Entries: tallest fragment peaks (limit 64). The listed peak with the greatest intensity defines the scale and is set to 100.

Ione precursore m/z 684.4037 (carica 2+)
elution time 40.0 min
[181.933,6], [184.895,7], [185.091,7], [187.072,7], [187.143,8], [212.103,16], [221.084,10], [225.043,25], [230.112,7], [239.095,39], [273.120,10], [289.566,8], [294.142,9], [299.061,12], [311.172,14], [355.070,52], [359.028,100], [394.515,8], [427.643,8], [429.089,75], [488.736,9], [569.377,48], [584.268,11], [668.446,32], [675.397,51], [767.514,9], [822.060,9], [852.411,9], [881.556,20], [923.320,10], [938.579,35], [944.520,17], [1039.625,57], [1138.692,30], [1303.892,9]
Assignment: QTVTGNVVPALIR
Confidence: very high
PTMs: none
Error: -0.3 ppm
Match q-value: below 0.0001
Precursor neutral mass: 1366.793 Da
Order not shown by the fragments: Q1-T2, P9-R13
Interpreted peaks:
[181.933,6] = unknown, [184.895,7] = unknown, [185.091,7] = unknown, [187.072,7] = unknown, [187.143,8] = unknown, [212.103,16] = b2-H2O, [221.084,10] = unknown, [225.043,25] = unknown, [230.112,7] = b2, [239.095,39] = unknown, [273.120,10] = internal-TGN, [289.566,8] = unknown, [294.142,9] = unknown, [299.061,12] = unknown, [311.172,14] = b3-H2O, [355.070,52] = unknown, [359.028,100] = unknown, [394.515,8] = unknown, [427.643,8] = unknown, [429.089,75] = unknown, [488.736,9] = unknown, [569.377,48] = y5, [584.268,11] = b6-NH3, [668.446,32] = y6, [675.397,51] = parent-H2O²⁺, [767.514,9] = y7, [822.060,9] = unknown, [852.411,9] = unknown, [881.556,20] = y8, [923.320,10] = unknown, [938.579,35] = y9, [944.520,17] = unknown, [1039.625,57] = y10, [1138.692,30] = y11, [1303.892,9] = unknown

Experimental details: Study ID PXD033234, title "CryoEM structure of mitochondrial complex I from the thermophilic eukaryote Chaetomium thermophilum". The sample analysed here came from Thermochaetoides thermophila. Sample details: material: purified mitochondrial complex I. Digest: trypsin. For these measurements the instrument was Orbitrap Fusion Lumos and fragmentation was done by HCD.